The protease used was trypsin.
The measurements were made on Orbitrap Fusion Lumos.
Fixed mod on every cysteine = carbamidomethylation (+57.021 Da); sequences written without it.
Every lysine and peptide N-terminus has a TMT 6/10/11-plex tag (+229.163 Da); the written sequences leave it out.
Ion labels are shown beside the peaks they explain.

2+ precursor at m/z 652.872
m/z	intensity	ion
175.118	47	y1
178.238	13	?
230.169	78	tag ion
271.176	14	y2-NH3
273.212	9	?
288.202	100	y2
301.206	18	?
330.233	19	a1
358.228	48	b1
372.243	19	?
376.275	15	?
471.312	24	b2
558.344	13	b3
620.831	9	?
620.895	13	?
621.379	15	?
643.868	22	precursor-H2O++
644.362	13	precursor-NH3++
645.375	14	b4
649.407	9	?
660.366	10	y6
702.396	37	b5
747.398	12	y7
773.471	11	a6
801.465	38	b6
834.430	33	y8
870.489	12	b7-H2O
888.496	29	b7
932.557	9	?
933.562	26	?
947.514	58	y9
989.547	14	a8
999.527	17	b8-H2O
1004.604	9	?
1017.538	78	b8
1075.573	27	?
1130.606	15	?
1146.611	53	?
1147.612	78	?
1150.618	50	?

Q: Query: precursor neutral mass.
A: 1303.729 Da [(m/z − 1.00728) × 2].

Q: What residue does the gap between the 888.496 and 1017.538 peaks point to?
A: A gap of 129.042 fits glutamate (E), residue mass 129.043.

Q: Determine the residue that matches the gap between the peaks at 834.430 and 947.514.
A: For a gap of 113.084, the match is leucine or isoleucine (L/I), with residue mass 113.084.

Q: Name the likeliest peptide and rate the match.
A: QLSSGVSEIR
How sure: 99%
Runners-up: none close

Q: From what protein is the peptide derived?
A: Heat shock protein beta-1 (HSPB1, M3WWP2), residues 80 to 89; it is shared, with other genes numbering 1.

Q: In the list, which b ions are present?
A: b1, b2, b3, b4, b5, b6, b7 and b8.

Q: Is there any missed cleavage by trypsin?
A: No missed cleavages.

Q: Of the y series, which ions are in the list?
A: y1, y2, y6, y7, y8 and y9.